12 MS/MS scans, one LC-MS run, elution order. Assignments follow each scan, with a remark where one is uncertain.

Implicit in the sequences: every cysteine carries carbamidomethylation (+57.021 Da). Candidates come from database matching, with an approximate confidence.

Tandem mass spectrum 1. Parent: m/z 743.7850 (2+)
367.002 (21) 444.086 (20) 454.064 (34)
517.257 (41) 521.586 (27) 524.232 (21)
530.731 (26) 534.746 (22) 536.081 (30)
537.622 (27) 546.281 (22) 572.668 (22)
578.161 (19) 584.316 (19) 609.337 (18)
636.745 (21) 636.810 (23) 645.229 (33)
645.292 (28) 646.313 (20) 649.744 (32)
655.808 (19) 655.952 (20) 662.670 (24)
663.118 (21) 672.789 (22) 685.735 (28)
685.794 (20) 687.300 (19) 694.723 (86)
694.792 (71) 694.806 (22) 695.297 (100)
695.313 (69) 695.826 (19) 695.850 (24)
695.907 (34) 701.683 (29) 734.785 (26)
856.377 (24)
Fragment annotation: 694.792 [precursor-H3PO4++]; 734.785 [precursor-H2O++]; 695.297 [precursor-H3PO4++ 13C]
Ranked matches:
- GWQDVT[+79.9663]ATS[+79.9663]AYK: doubtful, 30%
- GWQDVT[+79.9663]AT[+79.9663]SAYK: doubtful, 10%
- GWQDVT[+79.9663]ATSAY[+79.9663]K: doubtful, 5%
- GWQDVTATS[+79.9663]AY[+79.9663]K: doubtful, 5%
- something unlisted: tentative, 50%

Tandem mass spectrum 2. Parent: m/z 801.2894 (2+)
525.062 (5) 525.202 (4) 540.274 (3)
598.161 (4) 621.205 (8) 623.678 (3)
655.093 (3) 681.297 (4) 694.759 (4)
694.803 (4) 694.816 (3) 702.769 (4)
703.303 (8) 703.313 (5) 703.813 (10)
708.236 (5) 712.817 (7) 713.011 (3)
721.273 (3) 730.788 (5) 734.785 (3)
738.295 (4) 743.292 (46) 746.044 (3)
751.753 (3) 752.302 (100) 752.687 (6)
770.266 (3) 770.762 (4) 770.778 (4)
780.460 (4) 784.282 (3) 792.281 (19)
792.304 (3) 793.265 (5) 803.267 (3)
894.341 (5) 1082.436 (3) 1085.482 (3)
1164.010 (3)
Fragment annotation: 894.341 [y8]; 1082.436 [y10]; 621.205 [b5]; 708.236 [b6]; 1085.482 [y11-H3PO4]; 752.302 [precursor-H3PO4++]; 792.281 [precursor-H2O++]
Ranked matches:
- HNS[+79.9663]TTSSTSS[+79.9663]GGYR: doubtful, 25%
- HNS[+79.9663]TTSSTS[+79.9663]SGGYR: doubtful, 25%
- HNS[+79.9663]TTSS[+79.9663]TSSGGYR: doubtful, 15%
- HNS[+79.9663]TTSST[+79.9663]SSGGYR: doubtful, 10%
- something unlisted: doubtful, 25%

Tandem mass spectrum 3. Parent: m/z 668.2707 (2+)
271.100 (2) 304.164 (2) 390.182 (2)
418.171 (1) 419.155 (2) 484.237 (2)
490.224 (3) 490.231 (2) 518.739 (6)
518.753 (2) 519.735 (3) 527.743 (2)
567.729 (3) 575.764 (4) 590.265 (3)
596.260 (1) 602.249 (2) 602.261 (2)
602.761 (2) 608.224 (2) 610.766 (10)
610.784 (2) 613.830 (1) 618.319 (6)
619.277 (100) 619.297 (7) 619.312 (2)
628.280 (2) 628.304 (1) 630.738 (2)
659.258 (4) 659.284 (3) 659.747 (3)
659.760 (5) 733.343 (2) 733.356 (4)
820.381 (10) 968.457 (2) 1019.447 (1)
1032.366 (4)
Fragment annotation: 304.164 [y2]; 490.224 [y4]; 618.319 [y5]; 733.343 [y6]; 820.381 [y7]; 484.237 [y8++]; 567.729 [y9++]; 1032.366 [b9]; 518.739 [y9-H3PO4++]; 575.764 [y10-H3PO4++]; 271.100 [b3-H3PO4]; 418.171 [b4-H3PO4]; 619.277 [precursor-H3PO4++]; 659.258 [precursor-H2O++]; 659.747 [precursor-NH3++]; 659.760 [precursor-H2O++ 13C]
Ranked matches:
- SNS[+79.9663]FSDKGEER: fairly confident, 90%

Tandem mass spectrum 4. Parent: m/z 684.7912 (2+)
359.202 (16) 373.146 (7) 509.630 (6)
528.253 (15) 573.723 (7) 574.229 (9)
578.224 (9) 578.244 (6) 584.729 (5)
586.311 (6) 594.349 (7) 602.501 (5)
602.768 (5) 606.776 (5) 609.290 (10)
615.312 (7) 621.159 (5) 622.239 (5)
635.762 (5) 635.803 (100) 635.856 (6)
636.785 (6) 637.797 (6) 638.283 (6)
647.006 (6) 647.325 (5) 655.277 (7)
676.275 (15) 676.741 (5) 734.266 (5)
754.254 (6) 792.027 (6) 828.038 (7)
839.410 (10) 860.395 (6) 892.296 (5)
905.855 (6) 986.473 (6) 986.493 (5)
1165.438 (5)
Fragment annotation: 359.202 [y3]; 615.312 [y5]; 839.410 [y7]; 986.473 [y8]; 754.254 [b6]; 528.253 [y9-H3PO4++]; 635.803 [precursor-H3PO4++]; 676.275 [precursor-NH3++]
Ranked matches:
- SQS[+79.9663]FSHQQPSR: fairly confident, 85%
- S[+79.9663]QSFSHQQPSR: doubtful, 15%

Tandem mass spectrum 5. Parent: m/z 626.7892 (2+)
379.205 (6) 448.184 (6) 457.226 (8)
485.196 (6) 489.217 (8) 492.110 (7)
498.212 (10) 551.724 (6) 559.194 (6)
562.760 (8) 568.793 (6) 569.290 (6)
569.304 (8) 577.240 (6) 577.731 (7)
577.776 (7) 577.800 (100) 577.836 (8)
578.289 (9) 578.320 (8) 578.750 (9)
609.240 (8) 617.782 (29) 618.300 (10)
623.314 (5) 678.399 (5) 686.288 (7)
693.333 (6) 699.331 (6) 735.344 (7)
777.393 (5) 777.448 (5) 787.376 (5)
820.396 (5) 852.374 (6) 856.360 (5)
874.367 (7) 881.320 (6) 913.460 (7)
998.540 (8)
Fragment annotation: 686.288 [y6]; 874.367 [y8]; 562.760 [y10++]; 379.205 [b4]; 856.360 [y8-H2O]; 913.460 [y9-H3PO4]; 457.226 [y9-H3PO4++]; 693.333 [b8-H3PO4]; 577.800 [precursor-H3PO4++]; 617.782 [precursor-H2O++]
Ranked matches:
- AGIHTSGS[+79.9663]LSSR: doubtful, 30%
- AGIHTSGSLS[+79.9663]SR: doubtful, 25%
- AGIHTSGSLSS[+79.9663]R: doubtful, 20%
- AGIHTS[+79.9663]GSLSSR: doubtful, 5%
- something unlisted: doubtful, 20%

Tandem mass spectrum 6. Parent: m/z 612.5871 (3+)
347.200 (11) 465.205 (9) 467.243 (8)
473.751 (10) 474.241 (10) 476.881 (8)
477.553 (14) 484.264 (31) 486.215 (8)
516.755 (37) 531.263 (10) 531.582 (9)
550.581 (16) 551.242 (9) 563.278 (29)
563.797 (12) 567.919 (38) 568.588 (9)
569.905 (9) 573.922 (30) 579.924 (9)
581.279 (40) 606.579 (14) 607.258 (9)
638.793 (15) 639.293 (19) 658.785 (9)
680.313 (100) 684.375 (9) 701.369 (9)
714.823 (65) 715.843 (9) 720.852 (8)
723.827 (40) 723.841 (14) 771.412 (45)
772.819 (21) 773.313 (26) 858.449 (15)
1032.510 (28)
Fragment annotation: 347.200 [y3]; 484.264 [y4]; 684.375 [y6]; 771.412 [y7]; 858.449 [y8]; 1032.510 [y10]; 516.755 [y10++]; 581.279 [y11++]; 638.793 [y12++]; 772.819 [y14++]; 569.905 [y15+++]; 467.243 [y4-NH3]; 680.313 [y13-H3PO4++]; 723.827 [y14-H3PO4++]; 579.924 [precursor-H3PO4+++]; 606.579 [precursor-H2O+++]; 639.293 [y12++ 13C]
Ranked matches:
- AGYST[+79.9663]DESSSSSLHATR: leaning, 80%
- AGYS[+79.9663]TDESSSSSLHATR: doubtful, 15%

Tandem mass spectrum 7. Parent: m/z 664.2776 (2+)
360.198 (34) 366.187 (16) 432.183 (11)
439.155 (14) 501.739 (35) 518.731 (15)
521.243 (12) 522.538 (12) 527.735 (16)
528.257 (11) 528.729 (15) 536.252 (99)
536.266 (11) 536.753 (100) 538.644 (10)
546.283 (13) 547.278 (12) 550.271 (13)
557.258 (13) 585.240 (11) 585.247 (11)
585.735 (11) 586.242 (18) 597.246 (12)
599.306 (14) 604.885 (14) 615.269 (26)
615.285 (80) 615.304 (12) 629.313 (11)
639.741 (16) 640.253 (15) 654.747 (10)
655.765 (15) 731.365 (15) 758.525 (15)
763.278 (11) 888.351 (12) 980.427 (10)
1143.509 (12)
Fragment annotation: 360.198 [y3]; 546.283 [y4]; 731.365 [y6]; 366.187 [y6++]; 501.739 [y9++]; 585.240 [y10++]; 536.252 [y10-H3PO4++]; 615.285 [precursor-H3PO4++]; 655.765 [precursor-NH3++]; 536.753 [y10-H3PO4++ 13C]
Ranked matches:
- SAS[+79.9663]PSSQGWQGR: leaning, 80%
- something unlisted: doubtful, 20%

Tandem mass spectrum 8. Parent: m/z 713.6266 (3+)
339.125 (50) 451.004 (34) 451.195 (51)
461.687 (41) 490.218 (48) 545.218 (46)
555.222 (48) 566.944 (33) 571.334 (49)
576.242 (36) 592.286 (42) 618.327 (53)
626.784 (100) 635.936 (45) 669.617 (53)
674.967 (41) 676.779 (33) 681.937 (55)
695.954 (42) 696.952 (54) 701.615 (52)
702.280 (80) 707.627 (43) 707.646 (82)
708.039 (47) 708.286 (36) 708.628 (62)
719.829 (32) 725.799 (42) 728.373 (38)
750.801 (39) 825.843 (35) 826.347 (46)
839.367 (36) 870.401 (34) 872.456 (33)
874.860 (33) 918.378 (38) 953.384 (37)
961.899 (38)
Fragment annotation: 870.401 [y7]; 825.843 [y14++]; 918.378 [y16++]; 961.899 [y17++]; 626.784 [y11-H3PO4++]; 719.829 [y13-H3PO4++]; 953.384 [y17-NH3++]; 707.627 [precursor-H2O+++]; 826.347 [y14++ 13C]
Ranked matches:
- ESSANNSVS[+79.9663]PSESLRAS[+79.9663]EK: tentative, 40%
- ESSANNSVS[+79.9663]PSES[+79.9663]LRASEK: doubtful, 30%
- ESSANNSVS[+79.9663]PS[+79.9663]ESLRASEK: doubtful, 5%
- ESSANNSVSPS[+79.9663]ESLRAS[+79.9663]EK: doubtful, 5%
- something unlisted: doubtful, 20%

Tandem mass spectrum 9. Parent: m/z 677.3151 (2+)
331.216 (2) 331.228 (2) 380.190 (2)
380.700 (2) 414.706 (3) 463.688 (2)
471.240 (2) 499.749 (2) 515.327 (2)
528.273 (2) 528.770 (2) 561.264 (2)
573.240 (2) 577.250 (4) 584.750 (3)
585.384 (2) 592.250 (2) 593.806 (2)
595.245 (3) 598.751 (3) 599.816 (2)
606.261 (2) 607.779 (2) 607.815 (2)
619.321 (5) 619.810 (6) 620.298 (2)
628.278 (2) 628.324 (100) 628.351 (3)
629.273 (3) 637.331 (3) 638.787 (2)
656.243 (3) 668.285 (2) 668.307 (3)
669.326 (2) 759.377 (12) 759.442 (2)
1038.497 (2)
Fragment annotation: 331.216 [y2]; 759.377 [y6]; 380.190 [y6++]; 463.688 [y7++]; 577.250 [y10++]; 595.245 [b6]; 414.706 [y7-H3PO4++]; 471.240 [y8-H3PO4++]; 499.749 [y9-H3PO4++]; 628.324 [precursor-H3PO4++]; 668.307 [precursor-H2O++]
Ranked matches:
- SLGGIS[+79.9663]PSEDRR: leaning, 70%
- something unlisted: doubtful, 30%

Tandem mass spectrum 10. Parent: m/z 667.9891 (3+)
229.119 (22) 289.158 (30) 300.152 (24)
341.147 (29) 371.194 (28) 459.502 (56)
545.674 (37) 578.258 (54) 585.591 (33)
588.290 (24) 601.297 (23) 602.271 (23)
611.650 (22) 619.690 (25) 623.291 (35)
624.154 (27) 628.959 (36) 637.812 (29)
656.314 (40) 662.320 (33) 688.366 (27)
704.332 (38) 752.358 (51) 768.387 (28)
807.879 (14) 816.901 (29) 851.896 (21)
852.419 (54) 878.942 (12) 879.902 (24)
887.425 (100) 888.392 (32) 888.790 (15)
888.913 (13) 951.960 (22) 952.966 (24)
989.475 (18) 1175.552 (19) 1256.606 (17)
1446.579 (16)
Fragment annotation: 752.358 [y12++]; 851.896 [y14++]; 887.425 [y15++]; 951.960 [y16++]; 229.119 [b2]; 300.152 [b3]; 371.194 [b4]; 1256.606 [y10-NH3]; 807.879 [y13-NH3++]; 662.320 [precursor-NH3+++]
Ranked matches:
- VEAAQETVADY[+79.9663]QQTIKK: fairly confident, 85%
- VEAAQETVADYQQT[+79.9663]IKK: doubtful, 5%

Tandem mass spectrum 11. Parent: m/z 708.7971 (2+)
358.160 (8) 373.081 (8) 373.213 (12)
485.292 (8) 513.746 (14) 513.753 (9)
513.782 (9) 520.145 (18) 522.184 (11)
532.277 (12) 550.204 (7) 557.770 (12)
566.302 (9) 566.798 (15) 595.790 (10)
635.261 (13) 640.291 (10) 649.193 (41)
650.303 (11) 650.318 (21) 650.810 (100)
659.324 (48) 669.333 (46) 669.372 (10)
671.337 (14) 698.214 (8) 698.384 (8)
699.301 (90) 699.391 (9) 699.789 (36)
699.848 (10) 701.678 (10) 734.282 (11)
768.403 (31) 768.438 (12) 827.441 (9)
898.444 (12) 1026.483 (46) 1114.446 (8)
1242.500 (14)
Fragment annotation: 532.277 [y4]; 669.333 [y5]; 768.403 [y6]; 1026.483 [y8]; 513.746 [y8++]; 635.261 [y9++]; 520.145 [b3]; 649.193 [b4]; 699.789 [precursor-H2O++]; 358.160 [internal EEV]
Ranked matches:
- FY[+79.9663]EEVHDLER: confident, 99%

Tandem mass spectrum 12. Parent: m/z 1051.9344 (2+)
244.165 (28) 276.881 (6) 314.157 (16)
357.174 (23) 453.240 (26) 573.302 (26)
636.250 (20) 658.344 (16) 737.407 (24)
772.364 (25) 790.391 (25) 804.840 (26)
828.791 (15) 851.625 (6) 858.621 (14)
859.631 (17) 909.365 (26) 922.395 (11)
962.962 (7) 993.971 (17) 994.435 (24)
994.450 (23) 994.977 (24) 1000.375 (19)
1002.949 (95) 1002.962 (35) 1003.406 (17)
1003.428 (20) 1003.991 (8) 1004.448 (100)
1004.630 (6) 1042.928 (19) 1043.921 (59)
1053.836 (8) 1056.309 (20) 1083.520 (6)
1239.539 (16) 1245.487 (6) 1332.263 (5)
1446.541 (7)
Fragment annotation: 244.165 [y2]; 1446.541 [y12]; 772.364 [b7]; 636.250 [y5-NH3]; 922.395 [y8-H3PO4]; 453.240 [b5-H2O]; 1239.539 [b12-H3PO4]; 1002.949 [precursor-H3PO4++]; 1042.928 [precursor-H2O++]
Ranked matches:
- NATLAWDSSHSS[+79.9663]IQNS[+79.9663]PK: doubtful, 25%
- NATLAWDSSHS[+79.9663]SIQNS[+79.9663]PK: doubtful, 20%
- NATLAWDSSHS[+79.9663]S[+79.9663]IQNSPK: doubtful, 15%
- NATLAWDSS[+79.9663]HSSIQNS[+79.9663]PK: doubtful, 5%
- something unlisted: doubtful, 35%

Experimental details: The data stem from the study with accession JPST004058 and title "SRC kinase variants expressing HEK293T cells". The material is from Homo sapiens. Digestion: trypsin.